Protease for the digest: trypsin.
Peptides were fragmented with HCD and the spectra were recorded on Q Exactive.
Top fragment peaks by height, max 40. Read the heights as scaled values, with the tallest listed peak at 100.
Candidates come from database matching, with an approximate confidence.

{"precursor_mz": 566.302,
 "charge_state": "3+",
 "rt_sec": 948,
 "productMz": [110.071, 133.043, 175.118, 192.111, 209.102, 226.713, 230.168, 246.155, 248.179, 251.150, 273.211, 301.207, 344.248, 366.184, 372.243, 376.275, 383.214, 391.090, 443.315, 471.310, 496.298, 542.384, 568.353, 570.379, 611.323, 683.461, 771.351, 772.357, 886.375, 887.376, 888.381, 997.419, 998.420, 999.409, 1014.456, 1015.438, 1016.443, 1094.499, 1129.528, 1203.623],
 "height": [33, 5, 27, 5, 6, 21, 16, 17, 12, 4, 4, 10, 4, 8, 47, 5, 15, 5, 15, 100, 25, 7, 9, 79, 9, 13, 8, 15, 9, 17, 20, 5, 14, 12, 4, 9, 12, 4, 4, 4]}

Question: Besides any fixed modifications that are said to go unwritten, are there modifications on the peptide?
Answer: Yes; a TMT 6/10/11-plex tag on the N-terminus and carbamidomethylation on C8.

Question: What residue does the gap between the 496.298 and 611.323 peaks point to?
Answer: The observed gap, 115.025, agrees with the residue mass of aspartate (D), 115.027.

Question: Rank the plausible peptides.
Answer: {"[TMT6plex]-AAVVLQDC[Carbamidomethyl]DIHAR": "secure"}

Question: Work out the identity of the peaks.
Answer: 110.071 immonium H, 133.043 immonium C(cam), 175.118 y1, 192.111 y3(2+), 209.102 internal HA, 230.168 intact tag, 246.155 y2, 251.150 internal IH, 273.211 a1, 301.207 b1, 344.248 a2, 366.184 y3-NH3, 372.243 b2, 383.214 y3, 391.090 internal DC[Carbamidomethyl]D, 443.315 a3, 471.310 b3, 496.298 y4, 542.384 a4, 570.379 b4, 611.323 y5, 683.461 b5, 771.351 y6, 886.375 y7, 997.419 y8-NH3

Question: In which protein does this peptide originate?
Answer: Pectinesterase/pectinesterase inhibitor 3 (PME3, O49006), residues 436 to 448 (not unique: other genes encoding it, 3).

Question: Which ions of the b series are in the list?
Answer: b1, b2, b3, b4 and b5.

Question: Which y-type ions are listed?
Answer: y1, y2, y3, y4, y5, y6 and y7.